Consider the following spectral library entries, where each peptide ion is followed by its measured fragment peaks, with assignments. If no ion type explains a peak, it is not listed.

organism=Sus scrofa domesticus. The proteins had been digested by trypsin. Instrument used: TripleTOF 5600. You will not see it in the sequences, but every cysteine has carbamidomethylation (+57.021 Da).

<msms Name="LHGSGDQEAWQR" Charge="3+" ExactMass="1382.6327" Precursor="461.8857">
<peak_mz>175.118 251.148 303.173 412.676 452.229 489.257 549.239 560.292 567.249 689.341 695.315 824.339 895.387</peak_mz>
<abundance>67 180 268 203 132 772 90 999 375 491 488 188 202</abundance>
<assignment>"y1" "b2" "y2" "b8++" "b5" "y3" "b6-H2O" "y4" "b6" "y5" "b7" "b8" "b9"</assignment>
</msms>
Match probability: 0.99